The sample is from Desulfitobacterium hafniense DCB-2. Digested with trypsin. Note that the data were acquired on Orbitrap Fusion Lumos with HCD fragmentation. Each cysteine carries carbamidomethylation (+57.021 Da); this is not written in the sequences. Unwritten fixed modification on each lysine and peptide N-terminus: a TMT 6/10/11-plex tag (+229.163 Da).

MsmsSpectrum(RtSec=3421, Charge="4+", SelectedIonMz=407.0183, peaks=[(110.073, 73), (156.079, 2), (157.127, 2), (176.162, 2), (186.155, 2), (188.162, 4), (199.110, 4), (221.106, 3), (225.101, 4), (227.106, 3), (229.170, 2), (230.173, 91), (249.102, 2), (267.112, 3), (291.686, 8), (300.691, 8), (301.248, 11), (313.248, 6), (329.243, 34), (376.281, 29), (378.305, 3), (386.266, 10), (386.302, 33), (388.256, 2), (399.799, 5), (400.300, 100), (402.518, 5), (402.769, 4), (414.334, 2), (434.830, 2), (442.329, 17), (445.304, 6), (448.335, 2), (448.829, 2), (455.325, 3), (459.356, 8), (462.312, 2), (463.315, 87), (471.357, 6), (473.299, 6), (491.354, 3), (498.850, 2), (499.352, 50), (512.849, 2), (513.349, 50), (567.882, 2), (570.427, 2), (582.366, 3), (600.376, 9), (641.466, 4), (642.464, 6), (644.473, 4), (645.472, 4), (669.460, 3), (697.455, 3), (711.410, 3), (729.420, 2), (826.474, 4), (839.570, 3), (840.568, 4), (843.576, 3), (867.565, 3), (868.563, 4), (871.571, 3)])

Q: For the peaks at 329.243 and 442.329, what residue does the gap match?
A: A difference of 113.086 is observed; it matches leucine or isoleucine (L/I), residue mass 113.084.

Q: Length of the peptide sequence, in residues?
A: The peptide is 8 residues long.

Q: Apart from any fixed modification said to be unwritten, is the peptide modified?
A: None.

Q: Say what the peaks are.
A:
376.281,y1 +K
463.315,y2 +S
600.376,y3 +H
300.691,y3^2
729.420,y4 +E
826.474,y5 +P
329.243,b1 +V
442.329,b2 +L
400.300,b3^2 +K
448.829,b4^2 +P
513.349,b5^2 +E
388.256,b6^3 +H
445.304,y2-18
582.366,y3-18
291.686,y3-18^2
711.410,y4-18
301.248,a1
414.334,a2
402.518,parent-18^4
199.110,internal PE-28
225.101,internal HS
227.106,internal PE
249.102,internal EH-18
267.112,internal EH
455.325,internal KP
471.357,internal LK
697.455,internal LKPE
110.073,imm. H
230.173,tag ion
402.769,parent-18^4 M+1

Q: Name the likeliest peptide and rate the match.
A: VLKPEHSK
Est. probability: 99%

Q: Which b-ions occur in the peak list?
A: b1, b2, b3, b4, b5 and b6.

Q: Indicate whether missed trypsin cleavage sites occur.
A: None were missed.

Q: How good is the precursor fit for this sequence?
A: The calculated value is m/z 407.0143, and the resulting error is +9.8 ppm.

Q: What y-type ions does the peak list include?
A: y1, y2, y3, y4 and y5.